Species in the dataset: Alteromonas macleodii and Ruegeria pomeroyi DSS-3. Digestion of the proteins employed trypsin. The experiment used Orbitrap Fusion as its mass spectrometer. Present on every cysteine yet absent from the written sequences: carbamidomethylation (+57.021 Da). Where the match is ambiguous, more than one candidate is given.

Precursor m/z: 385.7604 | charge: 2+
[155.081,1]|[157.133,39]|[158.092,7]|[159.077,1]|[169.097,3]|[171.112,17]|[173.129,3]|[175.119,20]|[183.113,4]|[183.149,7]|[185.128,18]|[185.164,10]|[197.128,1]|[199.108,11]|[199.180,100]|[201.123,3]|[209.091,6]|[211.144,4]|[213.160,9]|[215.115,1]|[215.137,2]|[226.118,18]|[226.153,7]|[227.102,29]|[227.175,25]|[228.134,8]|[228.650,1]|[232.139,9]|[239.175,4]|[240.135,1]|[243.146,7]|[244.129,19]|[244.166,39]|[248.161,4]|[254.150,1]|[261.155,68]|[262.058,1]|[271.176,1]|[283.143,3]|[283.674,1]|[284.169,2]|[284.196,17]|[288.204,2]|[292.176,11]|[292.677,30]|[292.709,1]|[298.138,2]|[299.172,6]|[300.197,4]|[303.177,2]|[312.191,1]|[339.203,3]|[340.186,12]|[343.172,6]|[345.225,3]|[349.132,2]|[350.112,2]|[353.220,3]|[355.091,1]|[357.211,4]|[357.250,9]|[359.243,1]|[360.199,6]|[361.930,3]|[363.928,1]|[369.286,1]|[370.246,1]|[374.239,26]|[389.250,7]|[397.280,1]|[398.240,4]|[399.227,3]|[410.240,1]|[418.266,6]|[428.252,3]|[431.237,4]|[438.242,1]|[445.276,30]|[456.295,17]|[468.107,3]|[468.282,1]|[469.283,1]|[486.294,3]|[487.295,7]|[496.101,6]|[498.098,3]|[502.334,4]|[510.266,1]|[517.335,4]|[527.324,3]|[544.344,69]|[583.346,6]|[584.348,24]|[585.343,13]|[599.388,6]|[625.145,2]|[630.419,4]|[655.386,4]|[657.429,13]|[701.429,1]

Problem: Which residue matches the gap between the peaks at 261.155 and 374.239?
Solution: For a gap of 113.084, the match is leucine or isoleucine (L/I), with residue mass 113.084.

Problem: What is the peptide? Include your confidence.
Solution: {"IIVAINK": "high, 99%"}

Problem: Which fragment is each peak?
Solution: y_2 261.155; y_3 374.239; y_4 445.276; y_5 544.344; y_6 657.429; b_2 227.175; b_4 397.280; y_2-H2O 243.146; y_2-NH3 244.129; y_3-NH3 357.211; y_4-NH3 428.252; a_2 199.180; a_4 369.286; int. IVA 284.196; int. AIN 299.172; int. VAIN 398.240